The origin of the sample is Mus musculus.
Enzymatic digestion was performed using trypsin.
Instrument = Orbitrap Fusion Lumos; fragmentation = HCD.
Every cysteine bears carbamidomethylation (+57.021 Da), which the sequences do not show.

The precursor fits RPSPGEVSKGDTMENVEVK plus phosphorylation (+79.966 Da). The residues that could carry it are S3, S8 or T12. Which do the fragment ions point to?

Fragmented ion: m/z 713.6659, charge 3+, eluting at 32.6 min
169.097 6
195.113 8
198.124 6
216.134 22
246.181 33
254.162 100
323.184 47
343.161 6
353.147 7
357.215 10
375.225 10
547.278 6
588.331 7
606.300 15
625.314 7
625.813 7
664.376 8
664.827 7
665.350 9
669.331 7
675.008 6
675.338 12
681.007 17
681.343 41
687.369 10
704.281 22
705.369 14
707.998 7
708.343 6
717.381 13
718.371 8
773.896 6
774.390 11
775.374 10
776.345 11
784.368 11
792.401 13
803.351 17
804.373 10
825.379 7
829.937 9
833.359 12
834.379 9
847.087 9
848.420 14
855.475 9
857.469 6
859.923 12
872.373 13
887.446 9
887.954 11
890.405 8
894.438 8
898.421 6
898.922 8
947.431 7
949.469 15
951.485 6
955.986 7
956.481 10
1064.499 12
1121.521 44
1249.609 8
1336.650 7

The residue carrying it is S3: RPS(ph)PGEVSKGDTMENVEVK. The site that agrees with b(6) at 704.281, b(7) at 803.351 and y(16)²⁺ at 859.923 is S3 and not S8. The observation of b(6) at 704.281, b(7) at 803.351 and y(10) at 1121.521 is consistent with S3 and inconsistent with T12.

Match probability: 0.99
Fragment ions:
- 246.181: y(2)
- 375.225: y(3)
- 588.331: y(5)
- 717.381: y(6)
- 848.420: y(7)
- 949.469: y(8)
- 1064.499: y(9)
- 1121.521: y(10)
- 1249.609: y(11)
- 625.314: y(11)²⁺
- 1336.650: y(12)
- 718.371: y(13)²⁺
- 859.923: y(16)²⁺
- 254.162: b(2)
- 704.281: b(6)
- 803.351: b(7)
- 776.345: b(14)²⁺
- 833.359: b(15)²⁺
- 357.215: y(3)-H2O
- 894.438: y(17)-H3PO4²⁺
- 323.184: b(3)-H3PO4
- 606.300: b(6)-H3PO4
- 705.369: b(7)-H3PO4
- 792.401: b(8)-H3PO4
- 872.373: b(8)-H2O
- 784.368: b(15)-H3PO4²⁺
- 898.421: b(17)-H3PO4²⁺
- 681.007: precursor-H3PO4³⁺
- 707.998: precursor-NH3³⁺
- 198.124: internal SK-H2O
- 216.134: internal SK
- 343.161: internal ENV
- 625.813: y(11)²⁺ iso1
- 681.343: precursor-H3PO4³⁺ iso1
- 898.922: b(17)-H3PO4²⁺ iso1